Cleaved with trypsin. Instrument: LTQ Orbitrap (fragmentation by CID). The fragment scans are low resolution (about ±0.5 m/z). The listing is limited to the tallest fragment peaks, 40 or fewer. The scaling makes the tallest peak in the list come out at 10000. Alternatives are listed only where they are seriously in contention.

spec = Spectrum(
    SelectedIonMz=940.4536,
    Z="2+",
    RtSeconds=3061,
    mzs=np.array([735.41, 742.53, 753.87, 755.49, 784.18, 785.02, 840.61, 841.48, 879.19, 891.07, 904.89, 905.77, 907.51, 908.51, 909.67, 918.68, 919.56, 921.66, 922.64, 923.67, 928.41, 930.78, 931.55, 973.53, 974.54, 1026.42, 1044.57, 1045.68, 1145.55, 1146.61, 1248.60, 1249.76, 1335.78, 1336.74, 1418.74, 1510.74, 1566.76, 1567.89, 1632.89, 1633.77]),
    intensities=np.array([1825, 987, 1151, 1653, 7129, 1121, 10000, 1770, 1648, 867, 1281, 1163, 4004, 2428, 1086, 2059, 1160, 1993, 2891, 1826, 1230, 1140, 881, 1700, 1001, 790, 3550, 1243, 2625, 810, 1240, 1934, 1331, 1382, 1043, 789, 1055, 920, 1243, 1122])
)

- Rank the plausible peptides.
  TVIGC[Propionamide]SGFHGDC[Carbamidomethyl]LTLTK - fairly high

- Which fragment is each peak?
  840.61  y15++
784.18  y14++
907.51  y8
1044.57  y9
1145.55  b11
908.51  y8 M+1
735.41  y6
973.53  b9
755.49  y13++
1336.74  y12 M+1
1335.78  y12
1045.68  y9 M+1
1632.89  b15
1248.60  y11
1633.77  b15 M+1
1566.76  y14
1418.74  b13
974.54  b9 M+1
1567.89  y14 M+1
1146.61  b11 M+1
1026.42  y9-H2O

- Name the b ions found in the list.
  b9, b11, b13 and b15.

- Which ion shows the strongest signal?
  That's y15++ at m/z 840.61, in other words the last 15 residues (IGCSGFHGDCLTLTK), charge 2+.

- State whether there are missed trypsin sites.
  Zero.

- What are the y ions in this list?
  y6, y8, y9, y11, y12, y13, y14 and y15.